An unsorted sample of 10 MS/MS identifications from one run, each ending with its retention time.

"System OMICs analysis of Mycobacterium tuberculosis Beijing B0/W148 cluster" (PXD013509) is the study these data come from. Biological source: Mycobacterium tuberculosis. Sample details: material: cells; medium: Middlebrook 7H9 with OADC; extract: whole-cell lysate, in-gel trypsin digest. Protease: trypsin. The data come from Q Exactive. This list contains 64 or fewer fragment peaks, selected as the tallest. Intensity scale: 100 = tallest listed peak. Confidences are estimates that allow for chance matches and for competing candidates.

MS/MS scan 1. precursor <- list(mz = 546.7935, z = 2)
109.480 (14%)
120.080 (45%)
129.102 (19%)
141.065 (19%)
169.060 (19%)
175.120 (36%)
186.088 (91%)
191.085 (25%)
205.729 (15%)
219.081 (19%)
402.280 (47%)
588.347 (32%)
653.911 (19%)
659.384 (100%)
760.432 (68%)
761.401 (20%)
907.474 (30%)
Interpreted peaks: y1 (175.12); y3 (402.28); y5 (588.35); y6 (659.38); y7 (760.43); b2 (186.09); b2-NH3 (169.06); imm F (120.08)
Possible peptides: {"ANFTAADVKR": "99%"}
RT: 17.3 min

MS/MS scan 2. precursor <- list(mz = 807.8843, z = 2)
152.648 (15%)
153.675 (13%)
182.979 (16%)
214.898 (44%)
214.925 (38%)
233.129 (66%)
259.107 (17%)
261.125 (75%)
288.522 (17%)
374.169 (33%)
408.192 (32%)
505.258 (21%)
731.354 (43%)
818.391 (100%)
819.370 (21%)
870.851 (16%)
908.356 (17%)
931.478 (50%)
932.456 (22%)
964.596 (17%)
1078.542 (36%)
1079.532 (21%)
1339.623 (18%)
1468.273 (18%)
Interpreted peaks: y4 (505.26); y6 (731.35); y7 (818.39); y8 (931.48); y9 (1078.54); b3 (374.17); b2-H2O (259.11); internal FPY (408.19)
Possible peptides: {"(+42.01)-SFPYFISPEQAMR": "99%"}
RT: 76.9 min

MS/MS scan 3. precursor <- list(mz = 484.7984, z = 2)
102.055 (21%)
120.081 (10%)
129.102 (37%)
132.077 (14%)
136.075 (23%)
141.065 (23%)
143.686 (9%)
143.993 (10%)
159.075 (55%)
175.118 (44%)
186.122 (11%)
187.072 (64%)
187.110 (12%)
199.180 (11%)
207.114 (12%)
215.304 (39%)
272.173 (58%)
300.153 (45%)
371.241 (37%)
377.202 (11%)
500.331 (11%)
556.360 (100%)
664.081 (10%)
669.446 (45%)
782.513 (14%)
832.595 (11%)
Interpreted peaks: y1 (175.12); y3 (371.24); y5 (556.36); y6 (669.45); y7 (782.51); b2 (187.07); b3 (300.15); a2 (159.08); imm E (102.06)
Possible peptides: {"GELLGKPVR": "99%"}
RT: 18.3 min

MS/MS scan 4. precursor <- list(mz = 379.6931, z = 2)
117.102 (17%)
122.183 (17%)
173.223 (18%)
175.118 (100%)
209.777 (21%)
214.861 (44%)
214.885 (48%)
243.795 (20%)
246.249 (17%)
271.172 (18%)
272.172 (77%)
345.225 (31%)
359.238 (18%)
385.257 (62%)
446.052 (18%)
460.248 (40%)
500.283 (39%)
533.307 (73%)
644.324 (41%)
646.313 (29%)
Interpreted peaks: y1 (175.12); y2 (272.17); y3 (385.26); y4 (500.28)
Possible peptides: {"NGSDLPR": "99%"}
RT: 12.9 min

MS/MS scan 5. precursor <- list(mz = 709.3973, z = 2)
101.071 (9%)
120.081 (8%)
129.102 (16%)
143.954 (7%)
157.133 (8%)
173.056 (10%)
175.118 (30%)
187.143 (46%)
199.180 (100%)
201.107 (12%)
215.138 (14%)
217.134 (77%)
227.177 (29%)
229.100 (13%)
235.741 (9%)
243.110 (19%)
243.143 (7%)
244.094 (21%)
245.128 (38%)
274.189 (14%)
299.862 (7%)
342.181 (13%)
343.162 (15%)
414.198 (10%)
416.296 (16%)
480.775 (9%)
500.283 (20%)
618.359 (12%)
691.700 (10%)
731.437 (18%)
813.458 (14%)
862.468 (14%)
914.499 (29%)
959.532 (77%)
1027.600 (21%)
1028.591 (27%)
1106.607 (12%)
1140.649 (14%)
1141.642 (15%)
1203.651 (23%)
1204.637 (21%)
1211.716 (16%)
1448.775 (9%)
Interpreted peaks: y1 (175.12); y3 (416.30); y5 (618.36); y6 (731.44); y7 (862.47); y8 (959.53); y9 (1106.61); y10 (1203.65); b2 (215.14); a2 (187.14); internal PFP (342.18); imm F (120.08)
Possible peptides: {"TLPFPMLSDIKR": "99%"}
RT: 57.4 min

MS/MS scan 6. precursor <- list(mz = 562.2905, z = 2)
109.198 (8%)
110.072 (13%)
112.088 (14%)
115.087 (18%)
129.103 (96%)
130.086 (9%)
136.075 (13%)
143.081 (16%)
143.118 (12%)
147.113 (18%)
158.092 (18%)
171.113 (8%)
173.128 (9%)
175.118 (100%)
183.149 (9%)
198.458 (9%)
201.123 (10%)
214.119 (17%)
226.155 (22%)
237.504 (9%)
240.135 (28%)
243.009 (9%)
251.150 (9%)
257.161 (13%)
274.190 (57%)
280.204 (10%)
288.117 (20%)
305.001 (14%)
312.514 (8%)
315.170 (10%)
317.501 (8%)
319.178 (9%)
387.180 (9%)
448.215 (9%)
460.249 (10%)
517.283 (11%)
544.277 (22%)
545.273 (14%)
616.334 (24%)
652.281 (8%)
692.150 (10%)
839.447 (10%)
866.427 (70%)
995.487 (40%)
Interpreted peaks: y1 (175.12); y4 (460.25); y6 (616.33); y8 (866.43); y9 (995.49); y1-NH3 (158.09); b2-H2O (240.14); internal GVG (214.12); imm R-NH3 (112.09); imm Y (136.08)
Possible peptides: {"KESYGVGVER": "99%"}
RT: 15.9 min

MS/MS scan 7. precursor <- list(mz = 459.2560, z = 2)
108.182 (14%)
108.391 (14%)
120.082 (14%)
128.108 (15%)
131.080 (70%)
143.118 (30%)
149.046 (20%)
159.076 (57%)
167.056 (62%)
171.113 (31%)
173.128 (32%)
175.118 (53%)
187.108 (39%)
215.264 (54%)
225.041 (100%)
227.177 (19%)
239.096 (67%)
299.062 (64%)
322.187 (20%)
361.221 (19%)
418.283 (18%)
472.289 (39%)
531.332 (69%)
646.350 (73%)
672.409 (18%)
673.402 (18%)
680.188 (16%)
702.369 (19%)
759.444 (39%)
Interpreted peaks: y1 (175.12); y3 (361.22); y5 (531.33); y6 (646.35); y7 (759.44); b2 (159.08); a2 (131.08)
Possible peptides: {"SALDAVVSR": "99%"}
RT: 27.0 min

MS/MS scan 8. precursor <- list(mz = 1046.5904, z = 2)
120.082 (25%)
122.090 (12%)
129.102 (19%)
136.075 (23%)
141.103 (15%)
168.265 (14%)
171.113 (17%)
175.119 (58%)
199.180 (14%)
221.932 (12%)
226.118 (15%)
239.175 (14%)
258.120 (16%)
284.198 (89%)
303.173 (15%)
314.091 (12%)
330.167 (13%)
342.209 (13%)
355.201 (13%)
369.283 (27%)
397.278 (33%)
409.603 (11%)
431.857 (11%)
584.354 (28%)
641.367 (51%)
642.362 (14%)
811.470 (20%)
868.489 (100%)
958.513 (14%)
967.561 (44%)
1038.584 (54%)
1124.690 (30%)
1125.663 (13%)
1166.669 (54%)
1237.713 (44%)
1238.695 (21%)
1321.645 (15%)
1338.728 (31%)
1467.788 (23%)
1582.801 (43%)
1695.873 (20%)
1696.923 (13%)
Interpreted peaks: y1 (175.12); y2 (303.17); y5 (584.35); y6 (641.37); y8 (811.47); y9 (868.49); y10 (967.56); y12 (1166.67); y13 (1237.71); y15 (1467.79); y16 (1582.80); y17 (1695.87); b2 (171.11); b3 (284.20); b4 (397.28); b14 (1338.73); a4 (369.28); internal GPA (226.12)
Possible peptides: {"IGLLLDETAQAVGGLGPALQR": "99%"}
RT: 70.6 min

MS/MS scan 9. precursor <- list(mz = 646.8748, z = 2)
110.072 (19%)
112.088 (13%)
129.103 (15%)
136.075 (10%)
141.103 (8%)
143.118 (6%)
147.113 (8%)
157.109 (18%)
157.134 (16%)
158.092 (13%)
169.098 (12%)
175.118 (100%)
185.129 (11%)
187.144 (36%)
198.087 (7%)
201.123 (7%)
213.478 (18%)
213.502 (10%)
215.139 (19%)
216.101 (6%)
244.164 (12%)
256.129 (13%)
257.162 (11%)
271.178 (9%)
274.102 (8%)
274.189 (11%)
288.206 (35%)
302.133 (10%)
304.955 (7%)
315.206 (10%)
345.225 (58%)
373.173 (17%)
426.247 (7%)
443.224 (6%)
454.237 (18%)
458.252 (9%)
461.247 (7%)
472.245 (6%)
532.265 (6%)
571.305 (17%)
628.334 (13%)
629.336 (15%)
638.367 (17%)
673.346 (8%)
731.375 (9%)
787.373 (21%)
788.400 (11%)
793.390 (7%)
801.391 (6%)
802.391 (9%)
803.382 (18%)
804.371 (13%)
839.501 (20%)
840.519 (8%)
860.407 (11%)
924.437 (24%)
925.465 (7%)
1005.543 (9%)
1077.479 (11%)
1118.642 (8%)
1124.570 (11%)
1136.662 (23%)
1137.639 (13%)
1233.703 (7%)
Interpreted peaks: y1 (175.12); y2 (288.21); y7 (839.50); y10 (1136.66); b4 (454.24); b7 (793.39); b9 (1005.54); b10 (1118.64); y1-H2O (157.11); y1-NH3 (158.09); y2-NH3 (271.18); a4 (426.25); parent-NH3++ (638.37); imm R-NH3 (112.09)
Possible peptides: {"RPAEPNQIVLR": "99%"}
RT: 21.4 min

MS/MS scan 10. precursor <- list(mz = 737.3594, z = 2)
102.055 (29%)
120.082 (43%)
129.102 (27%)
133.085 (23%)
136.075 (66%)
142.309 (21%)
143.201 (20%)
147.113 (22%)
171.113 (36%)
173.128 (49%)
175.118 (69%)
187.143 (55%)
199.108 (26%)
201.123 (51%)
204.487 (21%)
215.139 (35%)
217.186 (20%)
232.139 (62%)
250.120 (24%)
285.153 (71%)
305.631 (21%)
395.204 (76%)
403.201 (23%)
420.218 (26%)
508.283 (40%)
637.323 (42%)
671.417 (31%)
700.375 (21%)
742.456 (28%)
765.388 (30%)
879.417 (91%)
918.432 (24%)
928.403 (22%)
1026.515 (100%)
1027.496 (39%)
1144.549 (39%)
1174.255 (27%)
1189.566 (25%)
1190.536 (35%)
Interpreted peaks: y1 (175.12); y2 (232.14); y3 (395.20); y4 (508.28); y5 (637.32); y6 (765.39); y7 (879.42); y8 (1026.52); y9 (1189.57); b2 (171.11); b3 (285.15); imm E (102.06); imm F (120.08); imm Y (136.08)
Possible peptides: {"LGNYFNQELYGR": "99%"}
RT: 47.8 min